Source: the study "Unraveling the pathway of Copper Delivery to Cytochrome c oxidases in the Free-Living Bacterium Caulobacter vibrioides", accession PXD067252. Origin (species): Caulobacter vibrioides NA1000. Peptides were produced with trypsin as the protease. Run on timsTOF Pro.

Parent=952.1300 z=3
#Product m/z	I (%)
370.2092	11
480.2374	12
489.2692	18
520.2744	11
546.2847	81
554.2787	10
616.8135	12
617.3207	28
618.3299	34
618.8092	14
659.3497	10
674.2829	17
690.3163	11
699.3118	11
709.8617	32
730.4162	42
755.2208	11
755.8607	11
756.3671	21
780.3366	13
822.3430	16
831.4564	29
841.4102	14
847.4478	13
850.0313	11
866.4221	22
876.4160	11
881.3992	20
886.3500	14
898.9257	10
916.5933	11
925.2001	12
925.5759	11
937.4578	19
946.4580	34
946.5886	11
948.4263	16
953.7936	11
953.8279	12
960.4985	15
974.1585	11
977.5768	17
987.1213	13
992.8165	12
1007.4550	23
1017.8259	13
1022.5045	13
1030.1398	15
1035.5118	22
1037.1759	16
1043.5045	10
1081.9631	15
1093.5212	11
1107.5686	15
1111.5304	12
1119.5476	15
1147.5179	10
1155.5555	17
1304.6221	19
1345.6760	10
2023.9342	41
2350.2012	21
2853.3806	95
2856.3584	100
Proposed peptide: LHPNEFGAAVAEC[Carbamidomethyl]INGSQQTLAGDLNK (0.90)
Modifications: carbamidomethylation on C13
Elemental formula: C121H192N36O42S
Precursor mass error: -1.2 ppm
Share of listed intensity explained: 32%
Protein: Uncharacterized protein (CCNA_01084, A0A0H3C8L3)
Position in protein: 242-268
Explained peaks:
m/z 489.2692: y4
m/z 546.2847: y5
m/z 554.2787: b11^2+
m/z 617.3207: y6
m/z 618.8092: b12^2+
m/z 690.3163: b13-17^2+
m/z 730.4162: y7
m/z 831.4564: y8
m/z 866.4221: b8
m/z 937.4578: b9
m/z 946.4580: precursor-17^3+
m/z 948.4263: b18^2+
m/z 1107.5686: b11
m/z 1119.5476: b21^2+
m/z 1345.6760: y13
m/z 2023.9342: b19